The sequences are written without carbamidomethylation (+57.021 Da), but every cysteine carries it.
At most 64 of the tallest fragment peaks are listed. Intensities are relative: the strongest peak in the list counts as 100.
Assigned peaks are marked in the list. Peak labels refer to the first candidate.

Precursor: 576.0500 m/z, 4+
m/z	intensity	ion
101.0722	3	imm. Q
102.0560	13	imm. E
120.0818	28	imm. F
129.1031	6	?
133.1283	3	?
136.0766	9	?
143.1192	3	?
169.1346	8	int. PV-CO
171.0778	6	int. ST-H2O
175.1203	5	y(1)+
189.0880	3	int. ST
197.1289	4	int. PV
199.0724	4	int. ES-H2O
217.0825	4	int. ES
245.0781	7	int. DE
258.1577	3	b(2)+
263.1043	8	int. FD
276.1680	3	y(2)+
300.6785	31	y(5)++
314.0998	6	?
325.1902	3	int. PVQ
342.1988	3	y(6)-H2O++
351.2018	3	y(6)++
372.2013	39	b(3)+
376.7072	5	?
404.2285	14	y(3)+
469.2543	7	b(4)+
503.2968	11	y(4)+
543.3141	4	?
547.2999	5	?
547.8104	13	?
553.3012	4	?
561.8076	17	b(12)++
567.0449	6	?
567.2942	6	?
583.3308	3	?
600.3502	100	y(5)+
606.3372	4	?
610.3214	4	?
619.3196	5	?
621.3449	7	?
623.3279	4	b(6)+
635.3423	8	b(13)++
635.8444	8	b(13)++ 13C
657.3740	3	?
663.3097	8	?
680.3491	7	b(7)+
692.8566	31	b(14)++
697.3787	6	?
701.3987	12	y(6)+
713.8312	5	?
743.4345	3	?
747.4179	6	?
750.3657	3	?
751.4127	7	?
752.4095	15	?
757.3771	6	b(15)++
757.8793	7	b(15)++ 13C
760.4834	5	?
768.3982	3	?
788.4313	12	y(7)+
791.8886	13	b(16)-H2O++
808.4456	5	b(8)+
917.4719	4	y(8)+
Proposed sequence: RTNPPGGKGSGIFDESTPVQTR [99%]
Chemical formula: C97H157N31O34
Precursor error: +8.7 ppm
Protein: Jupiter microtubule associated homolog 2 (JPT2, Q9H910)
Location: 60-81
Measured neutral mass: 2300.171 Da

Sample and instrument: The sample was prepared from Homo sapiens. Conditions of this sample: extract: whole proteome; method: triplex SILAC (light/medium/heavy), basic reversed-phase fractionation, Q Exactive; silac mix: light DMSO, medium lenalidomide 1 uM, heavy lenalidomide 10 uM; fraction: 22. Peptides were generated by digestion with trypsin. Precursor fragmentation: HCD.